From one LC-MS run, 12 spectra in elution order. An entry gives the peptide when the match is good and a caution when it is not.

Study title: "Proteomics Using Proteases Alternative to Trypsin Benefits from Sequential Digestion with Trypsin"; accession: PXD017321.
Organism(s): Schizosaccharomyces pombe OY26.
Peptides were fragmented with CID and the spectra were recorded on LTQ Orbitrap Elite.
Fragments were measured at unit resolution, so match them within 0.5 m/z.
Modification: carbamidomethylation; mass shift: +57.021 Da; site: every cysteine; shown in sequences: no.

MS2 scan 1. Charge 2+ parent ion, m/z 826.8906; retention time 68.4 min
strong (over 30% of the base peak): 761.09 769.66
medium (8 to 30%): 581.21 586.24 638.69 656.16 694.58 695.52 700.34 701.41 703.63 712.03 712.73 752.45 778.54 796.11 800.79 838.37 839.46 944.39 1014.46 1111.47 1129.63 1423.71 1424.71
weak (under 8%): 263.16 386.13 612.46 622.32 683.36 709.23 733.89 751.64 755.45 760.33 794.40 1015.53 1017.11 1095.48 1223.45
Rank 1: DFFNGKEPCKSINP
P(correct): 0.99
Monoisotopic mass: 1651.7664 Da | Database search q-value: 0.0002
Peak labels: 263.16 = b2+, 581.21 = b5+, 612.46 = b10++, 622.32 = y11++, 700.34 = y6-H2O+, 701.41 = y6-H2O+ M+1, 709.23 = b6+, 769.66 = y13++, 838.37 = b7+, 839.46 = b7+ M+1, 944.39 = y8+, 1095.48 = b9+, 1111.47 = y10-H2O+, 1129.63 = y10+, 1223.45 = b10+, 1423.71 = b12+, 1424.71 = b12+ M+1

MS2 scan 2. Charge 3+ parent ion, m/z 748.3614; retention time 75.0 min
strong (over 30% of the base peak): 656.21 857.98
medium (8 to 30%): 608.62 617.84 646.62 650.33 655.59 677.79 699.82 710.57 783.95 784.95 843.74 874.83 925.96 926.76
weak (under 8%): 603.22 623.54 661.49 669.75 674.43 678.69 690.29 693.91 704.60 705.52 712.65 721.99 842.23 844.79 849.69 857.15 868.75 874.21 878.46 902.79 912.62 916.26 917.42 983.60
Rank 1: DAVTRRSLGYAYVNFHNME
P(correct): 0.80
Peak labels: 617.84 = b16+++, 677.79 = b12++, 783.95 = b14++, 925.96 = b16++

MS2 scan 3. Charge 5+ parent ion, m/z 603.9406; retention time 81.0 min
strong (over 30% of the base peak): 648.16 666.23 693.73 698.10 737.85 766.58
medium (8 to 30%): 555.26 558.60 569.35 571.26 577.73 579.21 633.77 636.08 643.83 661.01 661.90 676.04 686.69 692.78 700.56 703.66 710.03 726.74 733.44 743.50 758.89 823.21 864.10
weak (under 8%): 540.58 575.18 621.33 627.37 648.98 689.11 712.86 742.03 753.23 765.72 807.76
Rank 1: DIKAPAFFEVKNVGKTLVNRTAGLKNAN
P(correct): 0.90
Monoisotopic mass: 3014.6665 Da | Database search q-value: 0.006
Peak labels: 636.08 = y12++, 743.50 = b7+, 758.89 = b14++, 823.21 = b15++

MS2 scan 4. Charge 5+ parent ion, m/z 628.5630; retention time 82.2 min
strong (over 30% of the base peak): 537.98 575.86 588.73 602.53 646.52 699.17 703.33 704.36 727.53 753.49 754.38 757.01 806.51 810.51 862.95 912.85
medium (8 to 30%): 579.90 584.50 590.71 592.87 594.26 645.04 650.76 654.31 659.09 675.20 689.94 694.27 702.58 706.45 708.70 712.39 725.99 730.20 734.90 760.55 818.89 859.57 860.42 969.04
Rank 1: DSKIDKSSVNEIVLVGGSTRIPRIQKLVS
P(correct): 0.90
Monoisotopic mass: 3137.7772 Da | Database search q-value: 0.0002
Peak labels: 537.98 = b10++ or y15+++, 602.53 = b11++, 659.09 = b12++, 708.70 = b13++, 969.04 = y18++

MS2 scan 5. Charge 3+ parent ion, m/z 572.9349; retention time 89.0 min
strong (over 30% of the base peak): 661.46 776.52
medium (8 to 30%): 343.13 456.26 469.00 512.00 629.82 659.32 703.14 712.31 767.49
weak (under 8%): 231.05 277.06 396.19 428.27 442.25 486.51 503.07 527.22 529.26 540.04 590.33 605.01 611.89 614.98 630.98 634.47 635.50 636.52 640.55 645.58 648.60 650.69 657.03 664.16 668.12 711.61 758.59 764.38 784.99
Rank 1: DDNHKPEMAVALTEF
P(correct): 0.90
Monoisotopic mass: 1715.7825 Da | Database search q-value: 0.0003
Peak labels: 231.05 = b2+, 396.19 = y3+, 605.01 = b11++, 661.46 = b12++, 712.31 = b13++, 767.49 = b14-H2O++, 776.52 = b14++

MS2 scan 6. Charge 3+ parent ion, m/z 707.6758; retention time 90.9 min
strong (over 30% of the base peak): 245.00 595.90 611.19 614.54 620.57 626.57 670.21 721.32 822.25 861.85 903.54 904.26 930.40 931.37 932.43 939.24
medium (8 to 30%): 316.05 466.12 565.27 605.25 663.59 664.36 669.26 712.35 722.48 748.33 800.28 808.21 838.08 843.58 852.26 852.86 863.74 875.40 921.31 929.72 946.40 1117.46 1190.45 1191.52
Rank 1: DEAYFKIHGEPLFSSHML
P(correct): 0.99
Monoisotopic mass: 2120.0037 Da | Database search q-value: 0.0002
Peak labels: 245.00 = b2+, 316.05 = b3+, 466.12 = y8++, 595.90 = b10++, 626.57 = y16+++, 669.26 = y17+++, 721.32 = y6+, 722.48 = y6+ M+1, 748.33 = y13++, 822.25 = y14++, 852.26 = b15-H2O++, 861.85 = b15++, 903.54 = y15++, 930.40 = b16++, 931.37 = y8+, 932.43 = y8+ M+1, 939.24 = y16++, 1117.46 = y10+, 1190.45 = b10+, 1191.52 = b10+ M+1

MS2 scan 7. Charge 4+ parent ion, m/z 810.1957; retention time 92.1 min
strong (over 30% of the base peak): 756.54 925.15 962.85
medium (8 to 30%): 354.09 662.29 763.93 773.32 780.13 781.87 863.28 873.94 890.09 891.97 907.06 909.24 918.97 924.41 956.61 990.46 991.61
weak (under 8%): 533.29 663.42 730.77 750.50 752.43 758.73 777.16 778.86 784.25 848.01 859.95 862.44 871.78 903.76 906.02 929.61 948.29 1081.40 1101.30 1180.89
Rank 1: DTHIGELLAKAMERVGKEGVITVKEGRTIS
P(correct): 0.90
Monoisotopic mass: 3236.7551 Da | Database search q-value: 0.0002
Peak labels: 354.09 = b3+, 533.29 = y5+, 662.29 = y6+, 663.42 = y6+ M+1, 773.32 = y7-NH3+, 990.46 = y9+

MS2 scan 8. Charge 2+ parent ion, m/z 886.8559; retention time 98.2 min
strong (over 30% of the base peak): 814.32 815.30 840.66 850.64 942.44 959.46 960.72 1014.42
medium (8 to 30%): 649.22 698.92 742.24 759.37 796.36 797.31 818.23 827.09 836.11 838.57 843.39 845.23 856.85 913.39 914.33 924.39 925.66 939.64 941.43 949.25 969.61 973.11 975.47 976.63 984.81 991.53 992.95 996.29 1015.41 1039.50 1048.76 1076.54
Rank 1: DAANNCITVCNMENF
P(correct): 0.60
Peak labels: 759.37 = b7+, 814.32 = y6+, 815.30 = y6+ M+1, 843.39 = b8-NH3+, 913.39 = y7+, 914.33 = y7+ M+1, 941.43 = b9-H2O+, 942.44 = b9-NH3+, 959.46 = b9+, 1014.42 = y8+, 1015.41 = y8+ M+1

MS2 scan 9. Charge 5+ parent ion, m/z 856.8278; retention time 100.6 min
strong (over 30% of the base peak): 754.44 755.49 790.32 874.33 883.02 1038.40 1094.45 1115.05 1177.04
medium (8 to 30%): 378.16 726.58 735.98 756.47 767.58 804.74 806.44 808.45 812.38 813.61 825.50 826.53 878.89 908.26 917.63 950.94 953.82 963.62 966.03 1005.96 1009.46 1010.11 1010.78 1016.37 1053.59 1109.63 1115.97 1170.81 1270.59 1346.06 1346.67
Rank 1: DAPMYVVGVNEEKFNPSEKVISNASCTTNCLAPLAKVIN
P(correct): 0.60
Peak labels: 754.44 = y7+, 755.49 = y7+ M+1, 790.32 = b14++, 808.45 = y8-NH3+, 812.38 = b22+++, 825.50 = y8+, 1115.05 = b30+++

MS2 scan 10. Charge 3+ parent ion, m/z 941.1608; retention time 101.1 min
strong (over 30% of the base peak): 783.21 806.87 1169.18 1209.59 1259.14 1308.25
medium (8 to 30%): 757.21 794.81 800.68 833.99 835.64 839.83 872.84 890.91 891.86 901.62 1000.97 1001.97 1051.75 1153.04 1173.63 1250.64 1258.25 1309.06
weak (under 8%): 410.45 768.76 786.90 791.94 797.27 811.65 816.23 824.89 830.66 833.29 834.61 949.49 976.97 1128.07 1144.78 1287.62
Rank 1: DIKAAIKAASEGPMKGVLGYTEDAVVST
P(correct): 0.90
Monoisotopic mass: 2820.4579 Da | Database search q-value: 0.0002
Peak labels: 783.21 = b23+++, 806.87 = b24+++, 811.65 = b8+, 824.89 = y16-H2O++, 833.99 = y16++, 839.83 = b25+++, 872.84 = b26+++, 890.91 = b18++, 901.62 = b27+++, 1000.97 = b20++, 1051.75 = b21++, 1153.04 = y23-H2O++, 1173.63 = b23++, 1209.59 = b24++, 1259.14 = b25++, 1308.25 = b26++

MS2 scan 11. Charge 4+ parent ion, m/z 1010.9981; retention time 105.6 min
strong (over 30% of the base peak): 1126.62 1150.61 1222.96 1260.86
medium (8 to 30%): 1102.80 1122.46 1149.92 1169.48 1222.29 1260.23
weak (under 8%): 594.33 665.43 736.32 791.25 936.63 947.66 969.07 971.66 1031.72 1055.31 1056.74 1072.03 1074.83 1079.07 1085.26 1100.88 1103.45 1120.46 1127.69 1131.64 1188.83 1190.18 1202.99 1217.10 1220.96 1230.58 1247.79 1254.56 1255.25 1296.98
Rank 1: DVASKTNEVAGDGTTTATVLTRAIFSETVRNVAAGCNPM[+15.9949]
P(correct): 0.90
Monoisotopic mass: 4039.9579 Da | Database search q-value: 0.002
Peak labels: 665.43 = y6+, 736.32 = y7+, 1102.80 = b32+++, 1122.46 = b23-NH3++, 1126.62 = b33+++, 1149.92 = b34+++, 1169.48 = b12-H2O+, 1222.29 = b36+++, 1247.79 = y23++, 1260.86 = b25++

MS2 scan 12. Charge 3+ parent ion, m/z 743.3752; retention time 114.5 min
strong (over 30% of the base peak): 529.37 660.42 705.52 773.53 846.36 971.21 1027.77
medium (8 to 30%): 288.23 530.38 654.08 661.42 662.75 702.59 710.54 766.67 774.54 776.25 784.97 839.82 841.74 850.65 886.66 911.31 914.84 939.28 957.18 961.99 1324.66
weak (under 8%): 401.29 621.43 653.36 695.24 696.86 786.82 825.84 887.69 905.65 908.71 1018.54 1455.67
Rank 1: DSLSEESYKDSTLIMQLLR
P(correct): 0.99
Monoisotopic mass: 2227.1042 Da | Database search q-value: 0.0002
Peak labels: 288.23 = y2+, 401.29 = y3+, 529.37 = y4+, 530.38 = y4+ M+1, 621.43 = b11++, 660.42 = y5+, 661.42 = y5+ M+1, 662.75 = b12-H2O++, 705.52 = y18+++, 773.53 = y6+, 774.54 = y6+ M+1, 841.74 = b15-H2O++ or b15-NH3++, 850.65 = b15++, 886.66 = y7+, 887.69 = y7+ M+1, 905.65 = b16-H2O++, 911.31 = b8+, 914.84 = b16++, 957.18 = y16++, 961.99 = b17-H2O++, 971.21 = b17++, 1018.54 = b18-H2O++, 1027.77 = b18++, 1324.66 = b12-H2O+, 1455.67 = b13+